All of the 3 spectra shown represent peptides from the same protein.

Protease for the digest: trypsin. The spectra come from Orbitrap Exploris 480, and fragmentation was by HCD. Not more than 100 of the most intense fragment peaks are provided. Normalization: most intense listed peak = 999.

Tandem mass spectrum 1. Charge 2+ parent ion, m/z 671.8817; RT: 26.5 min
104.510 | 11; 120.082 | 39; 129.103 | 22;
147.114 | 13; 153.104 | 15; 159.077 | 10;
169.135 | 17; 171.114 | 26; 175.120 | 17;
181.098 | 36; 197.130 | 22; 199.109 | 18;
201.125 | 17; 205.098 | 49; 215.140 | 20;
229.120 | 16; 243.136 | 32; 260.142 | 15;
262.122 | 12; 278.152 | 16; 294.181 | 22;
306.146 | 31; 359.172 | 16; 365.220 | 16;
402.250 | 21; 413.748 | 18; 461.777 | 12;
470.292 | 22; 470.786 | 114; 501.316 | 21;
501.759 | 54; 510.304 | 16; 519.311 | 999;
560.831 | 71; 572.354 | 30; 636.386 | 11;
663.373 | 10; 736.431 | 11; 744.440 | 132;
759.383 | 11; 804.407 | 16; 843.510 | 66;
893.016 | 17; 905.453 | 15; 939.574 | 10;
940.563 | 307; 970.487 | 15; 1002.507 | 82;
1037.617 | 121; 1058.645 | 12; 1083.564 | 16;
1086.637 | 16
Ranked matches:
1. FGTPPVATAVGGLR: firm
Assigned peaks: 120.082 imm F | 159.077 int GT | 169.135 int PV-CO | 171.114 int VA | 175.120 y(1) | 181.098 int TP-H2O | 197.130 int PV | 199.109 int TP | 205.098 b(2) | 278.152 a(3) | 294.181 int PPV | 306.146 b(3) | 365.220 int PPVA | 402.250 y(4) | 413.748 y(9)-NH3^2+ | 461.777 y(10)-H2O^2+ | 470.786 y(10)^2+ | 501.316 y(5) | 510.304 y(11)-H2O^2+ | 519.311 y(11)^2+ | 560.831 y(12)-H2O^2+ | 572.354 y(6) | 663.373 prec-NH3^2+ | 744.440 y(8) | 843.510 y(9) | 940.563 y(10) | 1037.617 y(11)

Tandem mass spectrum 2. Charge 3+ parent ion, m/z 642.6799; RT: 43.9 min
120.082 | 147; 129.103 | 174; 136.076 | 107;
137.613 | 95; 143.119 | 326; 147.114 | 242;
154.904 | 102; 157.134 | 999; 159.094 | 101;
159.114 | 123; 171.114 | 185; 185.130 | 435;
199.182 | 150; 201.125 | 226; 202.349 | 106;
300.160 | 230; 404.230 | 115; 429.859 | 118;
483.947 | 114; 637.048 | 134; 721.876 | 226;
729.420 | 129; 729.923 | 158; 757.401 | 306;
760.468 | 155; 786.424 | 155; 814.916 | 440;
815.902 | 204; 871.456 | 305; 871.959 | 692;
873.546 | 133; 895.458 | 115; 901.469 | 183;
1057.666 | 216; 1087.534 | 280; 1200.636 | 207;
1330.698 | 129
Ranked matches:
1. AILDALELWDRPEAWK: firm
Assigned peaks: 129.103 y(1)-H2O | 147.114 y(1) | 157.134 a(2) | 159.094 imm W | 185.130 b(2) | 300.160 int LDA | 404.230 y(3) | 721.876 y(11)^2+ | 757.401 y(12)^2+ | 786.424 y(6) | 814.916 y(13)^2+ | 871.456 y(14)^2+ | 901.469 y(7) | 1087.534 y(8) | 1200.636 y(9)

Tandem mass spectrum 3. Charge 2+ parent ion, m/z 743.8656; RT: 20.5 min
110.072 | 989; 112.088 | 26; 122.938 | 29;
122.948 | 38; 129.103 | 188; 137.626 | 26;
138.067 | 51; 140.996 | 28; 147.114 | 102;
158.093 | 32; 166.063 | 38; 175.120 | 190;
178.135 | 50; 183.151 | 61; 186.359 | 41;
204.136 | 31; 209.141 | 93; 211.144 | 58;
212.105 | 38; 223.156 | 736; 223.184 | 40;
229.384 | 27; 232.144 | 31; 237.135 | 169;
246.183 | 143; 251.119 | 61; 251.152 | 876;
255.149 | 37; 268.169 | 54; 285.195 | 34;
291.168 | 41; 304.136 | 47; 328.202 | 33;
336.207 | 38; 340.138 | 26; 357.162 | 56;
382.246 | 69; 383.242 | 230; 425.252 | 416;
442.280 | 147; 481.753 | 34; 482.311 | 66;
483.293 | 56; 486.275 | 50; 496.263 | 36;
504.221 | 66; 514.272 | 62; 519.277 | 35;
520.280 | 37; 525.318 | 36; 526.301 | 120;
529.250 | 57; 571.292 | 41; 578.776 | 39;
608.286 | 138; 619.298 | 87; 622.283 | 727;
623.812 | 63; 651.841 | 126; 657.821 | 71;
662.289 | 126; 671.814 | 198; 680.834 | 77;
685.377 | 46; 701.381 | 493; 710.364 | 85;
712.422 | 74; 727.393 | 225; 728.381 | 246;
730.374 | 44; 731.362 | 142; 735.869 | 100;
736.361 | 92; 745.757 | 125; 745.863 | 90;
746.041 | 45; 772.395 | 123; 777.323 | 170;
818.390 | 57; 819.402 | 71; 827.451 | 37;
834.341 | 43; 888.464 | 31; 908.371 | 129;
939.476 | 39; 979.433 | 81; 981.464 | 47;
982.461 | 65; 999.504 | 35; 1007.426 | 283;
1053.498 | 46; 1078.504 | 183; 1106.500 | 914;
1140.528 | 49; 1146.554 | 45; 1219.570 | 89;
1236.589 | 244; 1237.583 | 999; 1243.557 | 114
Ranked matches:
1. HLPSAYSPDDLSGK: firm
Assigned peaks: 110.072 imm H | 129.103 y(1)-H2O | 147.114 y(1) | 204.136 y(2) | 223.156 a(2) | 251.152 b(2) | 291.168 y(3) | 519.277 y(5) | 731.362 y(7) | 818.390 y(8) | 981.464 y(9) | 1236.589 y(12)

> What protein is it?
Glycogen synthase (glgA, A0A4P6HKG6, Solidesulfovibrio carbinolicus).

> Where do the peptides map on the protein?
HLPSAYSPDDLSGK (269-282), FGTPPVATAVGGLR (399-412), AILDALELWDRPEAWK (439-454).

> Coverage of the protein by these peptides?
The coverage comes to 44 of 485 residues, or 9%.